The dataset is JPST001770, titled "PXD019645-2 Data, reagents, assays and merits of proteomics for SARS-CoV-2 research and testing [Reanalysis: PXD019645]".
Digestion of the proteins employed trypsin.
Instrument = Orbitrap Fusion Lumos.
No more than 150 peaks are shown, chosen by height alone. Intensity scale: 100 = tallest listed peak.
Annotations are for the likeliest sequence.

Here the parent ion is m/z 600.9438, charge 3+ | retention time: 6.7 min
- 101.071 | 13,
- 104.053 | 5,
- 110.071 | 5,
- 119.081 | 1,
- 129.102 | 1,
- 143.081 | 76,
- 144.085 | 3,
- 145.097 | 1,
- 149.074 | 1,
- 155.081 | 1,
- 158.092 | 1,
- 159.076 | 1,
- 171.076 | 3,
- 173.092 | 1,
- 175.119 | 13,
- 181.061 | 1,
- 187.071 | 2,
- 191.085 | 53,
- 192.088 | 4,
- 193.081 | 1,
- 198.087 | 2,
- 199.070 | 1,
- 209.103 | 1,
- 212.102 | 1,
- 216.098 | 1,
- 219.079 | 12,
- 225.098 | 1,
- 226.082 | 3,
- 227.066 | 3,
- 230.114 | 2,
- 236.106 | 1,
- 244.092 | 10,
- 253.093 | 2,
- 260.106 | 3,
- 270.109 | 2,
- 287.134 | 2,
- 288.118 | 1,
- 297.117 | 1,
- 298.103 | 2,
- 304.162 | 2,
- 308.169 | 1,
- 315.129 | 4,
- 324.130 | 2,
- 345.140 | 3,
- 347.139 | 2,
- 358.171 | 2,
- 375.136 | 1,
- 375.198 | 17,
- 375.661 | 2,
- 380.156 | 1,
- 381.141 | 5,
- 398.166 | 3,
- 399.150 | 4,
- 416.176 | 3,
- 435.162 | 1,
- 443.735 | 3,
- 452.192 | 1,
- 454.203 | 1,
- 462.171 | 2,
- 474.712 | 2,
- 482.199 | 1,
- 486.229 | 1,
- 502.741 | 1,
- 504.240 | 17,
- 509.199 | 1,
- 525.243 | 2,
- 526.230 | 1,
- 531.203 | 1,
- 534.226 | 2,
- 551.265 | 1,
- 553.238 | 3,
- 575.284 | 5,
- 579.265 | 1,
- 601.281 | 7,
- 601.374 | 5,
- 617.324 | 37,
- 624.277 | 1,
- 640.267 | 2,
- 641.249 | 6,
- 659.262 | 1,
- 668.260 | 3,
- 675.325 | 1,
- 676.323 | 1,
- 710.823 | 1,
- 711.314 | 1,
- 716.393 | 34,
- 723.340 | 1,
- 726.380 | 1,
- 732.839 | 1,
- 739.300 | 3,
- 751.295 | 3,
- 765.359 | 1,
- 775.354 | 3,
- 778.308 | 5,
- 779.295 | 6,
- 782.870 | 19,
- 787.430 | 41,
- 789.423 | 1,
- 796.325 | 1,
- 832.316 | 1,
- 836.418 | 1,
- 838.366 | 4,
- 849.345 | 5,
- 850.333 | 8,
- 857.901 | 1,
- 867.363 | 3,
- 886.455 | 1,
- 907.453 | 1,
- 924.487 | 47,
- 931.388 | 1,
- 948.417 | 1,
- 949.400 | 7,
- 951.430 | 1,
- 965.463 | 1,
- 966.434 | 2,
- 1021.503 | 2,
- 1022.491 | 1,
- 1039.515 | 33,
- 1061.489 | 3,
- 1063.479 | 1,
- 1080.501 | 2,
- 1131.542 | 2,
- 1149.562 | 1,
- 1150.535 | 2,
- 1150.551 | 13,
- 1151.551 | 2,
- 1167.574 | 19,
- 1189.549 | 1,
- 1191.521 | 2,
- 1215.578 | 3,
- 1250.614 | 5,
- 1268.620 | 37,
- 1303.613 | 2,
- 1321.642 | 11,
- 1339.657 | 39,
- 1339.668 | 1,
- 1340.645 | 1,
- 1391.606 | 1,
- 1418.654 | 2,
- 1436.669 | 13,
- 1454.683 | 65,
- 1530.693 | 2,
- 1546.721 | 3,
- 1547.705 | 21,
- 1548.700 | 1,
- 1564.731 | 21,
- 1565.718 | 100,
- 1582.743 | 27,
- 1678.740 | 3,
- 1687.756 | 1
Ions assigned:
175.119	y1 +R
304.162	y2 +E
375.198	y3 +A
504.240	y4 +E
617.324	y5 +L
716.393	y6 +V
787.430	y7 +A
924.487	y8 +H
1039.515	y9 +D
1167.574	y10 +Q
1268.620	y11 +T
1339.657	y12 +A
1454.683	y13 +D
1582.743	y14 +Q
219.079	b2 +SM
347.139	b3 +Q
158.092	y1-NH3
287.134	y2-NH3
358.171	y3-NH3
486.229	y4-H2O
907.453	y8-NH3
1021.503	y9-H2O
1022.491	y9-NH3
1149.562	y10-H2O
1150.551	y10-NH3
575.284	y10-H2O++
1250.614	y11-H2O
1321.642	y12-H2O
1436.669	y13-H2O
1564.731	y14-H2O
1565.718	y14-NH3
782.870	y14-H2O++
191.085	a2
145.097	AT-CO internal
155.081	AT-H2O internal
159.076	DA-CO internal
173.092	AT internal
187.071	DA internal
209.103	HA internal
212.102	TQ-H2O internal
216.098	QD-CO internal
225.098	DH-CO internal
230.114	TQ internal
244.092	QD internal
253.093	DH internal
260.106	MQ internal
270.109	DAT-H2O internal
288.118	DAT internal
308.169	HAV internal
315.129	QDA internal
324.130	DHA internal
345.140	TQD internal
416.176	QDAT internal
482.199	TQDH internal
101.071	immonium Q
104.053	immonium M
110.071	immonium H
192.088	a2 iso1
1151.551	y10-NH3 iso1
Assignment: SMQDATQDHAVLEAER (99%)
Elemental formula: C72H117N23O29S
Matched intensity: 73%
Bonds covered: 14 of 15
Order not shown by the fragments: S1-M2